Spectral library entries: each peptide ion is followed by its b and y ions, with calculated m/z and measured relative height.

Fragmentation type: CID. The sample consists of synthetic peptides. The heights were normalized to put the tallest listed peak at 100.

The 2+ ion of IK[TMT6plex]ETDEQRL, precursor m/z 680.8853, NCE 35
    MZ=381.193; rel_int=1; ann=y(6)++
    MZ=416.262; rel_int=29; ann=y(3)
    MZ=471.349; rel_int=5; ann=b(2)
    MZ=545.304; rel_int=43; ann=y(4)
    MZ=600.392; rel_int=10; ann=b(3)
    MZ=615.338; rel_int=23; ann=b(8)++
    MZ=624.343; rel_int=100; ann=y(8)++
    MZ=660.331; rel_int=2; ann=y(5)
    MZ=701.440; rel_int=2; ann=b(4)
    MZ=761.379; rel_int=8; ann=y(6)
    MZ=816.466; rel_int=56; ann=b(5)
    MZ=890.421; rel_int=4; ann=y(7)
    MZ=945.509; rel_int=29; ann=b(6)
    MZ=1073.568; rel_int=3; ann=b(7)

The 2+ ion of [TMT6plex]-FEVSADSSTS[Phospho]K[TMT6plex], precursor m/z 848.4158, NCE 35
    MZ=376.276; rel_int=100; ann=y(1)
    MZ=377.239; rel_int=28; ann=b(1)
    MZ=502.729; rel_int=1; ann=y(7)++
    MZ=506.281; rel_int=18; ann=b(2)
    MZ=543.274; rel_int=6; ann=y(2)
    MZ=546.245; rel_int=5; ann=y(8)++
    MZ=595.779; rel_int=2; ann=y(9)++
    MZ=605.350; rel_int=18; ann=b(3)
    MZ=644.322; rel_int=6; ann=y(3)
    MZ=692.382; rel_int=10; ann=b(4)
    MZ=731.354; rel_int=11; ann=y(4)
    MZ=763.419; rel_int=30; ann=b(5)
    MZ=818.386; rel_int=22; ann=y(5)
    MZ=878.446; rel_int=54; ann=b(6)
    MZ=933.413; rel_int=12; ann=y(6)
    MZ=965.478; rel_int=8; ann=b(7)
    MZ=1004.450; rel_int=2; ann=y(7)
    MZ=1052.510; rel_int=5; ann=b(8)
    MZ=1091.482; rel_int=12; ann=y(8)
    MZ=1153.557; rel_int=4; ann=b(9)
    MZ=1190.550; rel_int=4; ann=y(9)
    MZ=1319.593; rel_int=29; ann=y(10)
    MZ=1320.556; rel_int=18; ann=b(10)

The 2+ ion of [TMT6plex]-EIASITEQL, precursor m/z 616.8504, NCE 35
    MZ=260.160; rel_int=27; ann=y(2)
    MZ=359.213; rel_int=36; ann=b(1)
    MZ=389.203; rel_int=8; ann=y(3)
    MZ=472.297; rel_int=16; ann=b(2)
    MZ=490.251; rel_int=35; ann=y(4)
    MZ=543.334; rel_int=33; ann=b(3)
    MZ=603.335; rel_int=14; ann=y(5)
    MZ=630.366; rel_int=13; ann=b(4)
    MZ=690.367; rel_int=10; ann=y(6)
    MZ=743.450; rel_int=100; ann=b(5)
    MZ=761.404; rel_int=5; ann=y(7)
    MZ=844.498; rel_int=51; ann=b(6)
    MZ=874.488; rel_int=3; ann=y(8)
    MZ=973.540; rel_int=68; ann=b(7)
    MZ=1101.599; rel_int=5; ann=b(8)

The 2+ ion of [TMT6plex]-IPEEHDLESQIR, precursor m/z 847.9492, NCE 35
    MZ=343.254; rel_int=36; ann=b(1)
    MZ=475.743; rel_int=2; ann=b(6)++
    MZ=499.257; rel_int=2; ann=y(8)++
    MZ=503.294; rel_int=24; ann=y(4)
    MZ=532.285; rel_int=3; ann=b(7)++
    MZ=569.350; rel_int=7; ann=b(3)
    MZ=596.806; rel_int=3; ann=b(8)++
    MZ=628.299; rel_int=2; ann=y(10)++
    MZ=632.336; rel_int=5; ann=y(5)
    MZ=640.322; rel_int=2; ann=b(9)++
    MZ=676.826; rel_int=25; ann=y(11)++
    MZ=698.392; rel_int=8; ann=b(4)
    MZ=704.351; rel_int=6; ann=b(10)++
    MZ=745.420; rel_int=40; ann=y(6)
    MZ=760.893; rel_int=2; ann=b(11)++
    MZ=835.451; rel_int=4; ann=b(5)
    MZ=860.447; rel_int=6; ann=y(7)
    MZ=950.478; rel_int=30; ann=b(6)
    MZ=997.506; rel_int=16; ann=y(8)
    MZ=1063.562; rel_int=3; ann=b(7)
    MZ=1126.549; rel_int=13; ann=y(9)
    MZ=1192.605; rel_int=14; ann=b(8)
    MZ=1255.591; rel_int=1; ann=y(10)
    MZ=1352.644; rel_int=100; ann=y(11)
    MZ=1520.779; rel_int=5; ann=b(11)

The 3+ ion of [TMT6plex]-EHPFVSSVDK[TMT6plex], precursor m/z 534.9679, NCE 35
    MZ=248.639; rel_int=2; ann=b(2)++
    MZ=295.689; rel_int=1; ann=y(3)++
    MZ=297.166; rel_int=4; ann=b(3)++
    MZ=359.213; rel_int=2; ann=b(1)
    MZ=370.700; rel_int=61; ann=b(4)++
    MZ=376.276; rel_int=26; ann=y(1)
    MZ=382.721; rel_int=2; ann=y(5)++
    MZ=420.234; rel_int=93; ann=b(5)++
    MZ=432.255; rel_int=7; ann=y(6)++
    MZ=463.750; rel_int=23; ann=b(6)++
    MZ=491.303; rel_int=100; ann=y(2)
    MZ=496.272; rel_int=50; ann=b(2)
    MZ=507.266; rel_int=14; ann=b(7)++
    MZ=554.316; rel_int=18; ann=y(8)++
    MZ=556.801; rel_int=6; ann=b(8)++
    MZ=590.371; rel_int=31; ann=y(3)
    MZ=614.314; rel_int=21; ann=b(9)++
    MZ=622.845; rel_int=1; ann=y(9)++
    MZ=677.403; rel_int=26; ann=y(4)
    MZ=740.393; rel_int=7; ann=b(4)
    MZ=764.435; rel_int=48; ann=y(5)
    MZ=839.461; rel_int=5; ann=b(5)
    MZ=863.504; rel_int=17; ann=y(6)
    MZ=926.493; rel_int=1; ann=b(6)

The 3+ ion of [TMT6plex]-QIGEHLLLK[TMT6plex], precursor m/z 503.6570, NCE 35
    MZ=358.229; rel_int=1; ann=b(1)
    MZ=376.276; rel_int=24; ann=y(1)
    MZ=397.722; rel_int=100; ann=b(5)++
    MZ=426.797; rel_int=3; ann=y(5)++
    MZ=454.264; rel_int=89; ann=b(6)++
    MZ=489.360; rel_int=45; ann=y(2)
    MZ=491.318; rel_int=1; ann=y(6)++
    MZ=510.806; rel_int=17; ann=b(7)++
    MZ=567.348; rel_int=17; ann=b(8)++
    MZ=602.444; rel_int=43; ann=y(3)
    MZ=657.377; rel_int=8; ann=b(4)
    MZ=715.528; rel_int=9; ann=y(4)
    MZ=794.436; rel_int=7; ann=b(5)

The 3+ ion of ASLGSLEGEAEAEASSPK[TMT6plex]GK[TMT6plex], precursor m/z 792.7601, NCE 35
    MZ=376.276; rel_int=18; ann=y(1)
    MZ=416.214; rel_int=3; ann=b(5)
    MZ=433.297; rel_int=4; ann=y(2)
    MZ=444.308; rel_int=63; ann=y(4)++
    MZ=487.824; rel_int=27; ann=y(5)++
    MZ=529.298; rel_int=4; ann=b(6)
    MZ=531.340; rel_int=24; ann=y(6)++
    MZ=566.858; rel_int=29; ann=y(7)++
    MZ=631.379; rel_int=26; ann=y(8)++
    MZ=658.341; rel_int=13; ann=b(7)
    MZ=666.898; rel_int=28; ann=y(9)++
    MZ=715.362; rel_int=8; ann=b(8)
    MZ=731.419; rel_int=41; ann=y(10)++
    MZ=766.938; rel_int=54; ann=y(11)++
    MZ=831.459; rel_int=19; ann=y(12)++
    MZ=844.405; rel_int=6; ann=b(9)
    MZ=859.970; rel_int=100; ann=y(13)++
    MZ=887.608; rel_int=8; ann=y(4)
    MZ=915.442; rel_int=14; ann=b(10)
    MZ=924.491; rel_int=72; ann=y(14)++
    MZ=972.492; rel_int=8; ann=b(18)++
    MZ=974.640; rel_int=6; ann=y(5)
    MZ=981.033; rel_int=31; ann=y(15)++
    MZ=1001.002; rel_int=6; ann=b(19)++
    MZ=1024.549; rel_int=14; ann=y(16)++
    MZ=1044.484; rel_int=6; ann=b(11)
    MZ=1053.060; rel_int=12; ann=y(17)++
    MZ=1061.672; rel_int=3; ann=y(6)
    MZ=1109.602; rel_int=13; ann=y(18)++
    MZ=1115.521; rel_int=3; ann=b(12)
    MZ=1132.709; rel_int=1; ann=y(7)
    MZ=1153.118; rel_int=5; ann=y(19)++
    MZ=1244.564; rel_int=4; ann=b(13)
    MZ=1315.601; rel_int=5; ann=b(14)
    MZ=1402.633; rel_int=3; ann=b(15)
    MZ=1489.665; rel_int=4; ann=b(16)

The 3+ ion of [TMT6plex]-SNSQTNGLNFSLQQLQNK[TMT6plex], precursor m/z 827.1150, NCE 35
    MZ=317.202; rel_int=2; ann=b(1)
    MZ=366.234; rel_int=4; ann=y(4)++
    MZ=376.276; rel_int=46; ann=y(1)
    MZ=430.264; rel_int=5; ann=y(5)++
    MZ=431.245; rel_int=5; ann=b(2)
    MZ=490.319; rel_int=63; ann=y(2)
    MZ=494.293; rel_int=4; ann=y(6)++
    MZ=518.277; rel_int=9; ann=b(3)
    MZ=550.835; rel_int=9; ann=y(7)++
    MZ=594.351; rel_int=14; ann=y(8)++
    MZ=618.377; rel_int=100; ann=y(3)
    MZ=667.885; rel_int=20; ann=y(9)++
    MZ=724.907; rel_int=14; ann=y(10)++
    MZ=731.461; rel_int=43; ann=y(4)
    MZ=747.383; rel_int=12; ann=b(5)
    MZ=781.449; rel_int=14; ann=y(11)++
    MZ=809.959; rel_int=52; ann=y(12)++
    MZ=859.520; rel_int=29; ann=y(5)
    MZ=861.426; rel_int=23; ann=b(6)
    MZ=866.981; rel_int=9; ann=y(13)++
    MZ=917.505; rel_int=5; ann=y(14)++
    MZ=918.448; rel_int=7; ann=b(7)
    MZ=981.534; rel_int=11; ann=y(15)++
    MZ=987.578; rel_int=45; ann=y(6)
    MZ=1031.532; rel_int=37; ann=b(8)
    MZ=1082.071; rel_int=5; ann=y(17)++
    MZ=1100.662; rel_int=5; ann=y(7)
    MZ=1145.575; rel_int=18; ann=b(9)
    MZ=1187.695; rel_int=7; ann=y(8)
    MZ=1292.643; rel_int=25; ann=b(10)
    MZ=1379.675; rel_int=7; ann=b(11)
    MZ=1492.759; rel_int=12; ann=b(12)
    MZ=1620.818; rel_int=11; ann=b(13)
    MZ=1748.876; rel_int=4; ann=b(14)
    MZ=1861.961; rel_int=2; ann=b(15)

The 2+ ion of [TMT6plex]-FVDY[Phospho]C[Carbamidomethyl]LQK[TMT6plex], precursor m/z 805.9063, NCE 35
    MZ=376.276; rel_int=28; ann=y(1)
    MZ=377.239; rel_int=36; ann=b(1)
    MZ=476.307; rel_int=23; ann=b(2)
    MZ=504.334; rel_int=14; ann=y(2)
    MZ=591.334; rel_int=100; ann=b(3)
    MZ=617.418; rel_int=8; ann=y(3)
    MZ=777.449; rel_int=9; ann=y(4)
    MZ=834.364; rel_int=4; ann=b(4)
    MZ=994.394; rel_int=9; ann=b(5)
    MZ=1020.479; rel_int=72; ann=y(5)
    MZ=1107.478; rel_int=9; ann=b(6)
    MZ=1135.506; rel_int=31; ann=y(6)
    MZ=1234.574; rel_int=28; ann=y(7)
    MZ=1235.537; rel_int=38; ann=b(7)

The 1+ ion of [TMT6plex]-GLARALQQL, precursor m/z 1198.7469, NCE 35
    MZ=400.276; rel_int=21; ann=b(2)
    MZ=471.313; rel_int=26; ann=b(3)
    MZ=627.414; rel_int=42; ann=b(4)
    MZ=698.451; rel_int=14; ann=b(5)
    MZ=728.441; rel_int=11; ann=y(6)
    MZ=799.478; rel_int=11; ann=y(7)
    MZ=811.535; rel_int=40; ann=b(6)
    MZ=912.562; rel_int=10; ann=y(8)
    MZ=939.594; rel_int=77; ann=b(7)
    MZ=1067.652; rel_int=100; ann=b(8)

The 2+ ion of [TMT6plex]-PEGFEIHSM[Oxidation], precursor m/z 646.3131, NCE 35
    MZ=253.085; rel_int=12; ann=y(2)
    MZ=390.144; rel_int=18; ann=y(3)
    MZ=456.266; rel_int=12; ann=b(2)
    MZ=503.228; rel_int=29; ann=y(4)
    MZ=520.274; rel_int=82; ann=b(7)++
    MZ=563.790; rel_int=100; ann=b(8)++
    MZ=632.271; rel_int=3; ann=y(5)
    MZ=660.355; rel_int=3; ann=b(4)
    MZ=789.398; rel_int=62; ann=b(5)
    MZ=836.361; rel_int=6; ann=y(7)
    MZ=902.482; rel_int=79; ann=b(6)
    MZ=1039.541; rel_int=24; ann=b(7)

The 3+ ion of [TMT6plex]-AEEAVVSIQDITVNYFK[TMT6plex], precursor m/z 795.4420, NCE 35
    MZ=343.707; rel_int=4; ann=y(3)++
    MZ=376.276; rel_int=50; ann=y(1)
    MZ=430.250; rel_int=7; ann=b(2)
    MZ=500.787; rel_int=4; ann=y(6)++
    MZ=523.344; rel_int=100; ann=y(2)
    MZ=557.329; rel_int=9; ann=y(7)++
    MZ=614.842; rel_int=2; ann=y(8)++
    MZ=630.330; rel_int=7; ann=b(4)
    MZ=678.872; rel_int=7; ann=y(9)++
    MZ=686.407; rel_int=35; ann=y(3)
    MZ=729.398; rel_int=17; ann=b(5)
    MZ=735.414; rel_int=17; ann=y(10)++
    MZ=778.930; rel_int=7; ann=y(11)++
    MZ=800.450; rel_int=13; ann=y(4)
    MZ=828.466; rel_int=50; ann=b(6)
    MZ=899.519; rel_int=26; ann=y(5)
    MZ=915.498; rel_int=9; ann=b(7)
    MZ=1000.567; rel_int=30; ann=y(6)
    MZ=1028.583; rel_int=15; ann=b(8)
    MZ=1113.651; rel_int=4; ann=y(7)
    MZ=1156.641; rel_int=7; ann=b(9)
    MZ=1228.677; rel_int=2; ann=y(8)
    MZ=1271.668; rel_int=9; ann=b(10)
    MZ=1356.736; rel_int=4; ann=y(9)
    MZ=1384.752; rel_int=7; ann=b(11)

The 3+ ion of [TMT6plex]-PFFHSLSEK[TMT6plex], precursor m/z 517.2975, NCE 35
    MZ=296.679; rel_int=1; ann=y(3)++
    MZ=376.276; rel_int=26; ann=y(1)
    MZ=379.713; rel_int=42; ann=b(4)++
    MZ=396.737; rel_int=1; ann=y(5)++
    MZ=423.229; rel_int=63; ann=b(5)++
    MZ=465.266; rel_int=15; ann=y(6)++
    MZ=474.291; rel_int=12; ann=b(2)
    MZ=479.771; rel_int=20; ann=b(6)++
    MZ=505.318; rel_int=100; ann=y(2)
    MZ=523.287; rel_int=5; ann=b(7)++
    MZ=538.801; rel_int=2; ann=y(7)++
    MZ=587.808; rel_int=11; ann=b(8)++
    MZ=592.350; rel_int=84; ann=y(3)
    MZ=612.335; rel_int=1; ann=y(8)++
    MZ=621.360; rel_int=38; ann=b(3)
    MZ=705.434; rel_int=29; ann=y(4)
    MZ=758.419; rel_int=12; ann=b(4)
    MZ=792.466; rel_int=23; ann=y(5)
    MZ=845.451; rel_int=2; ann=b(5)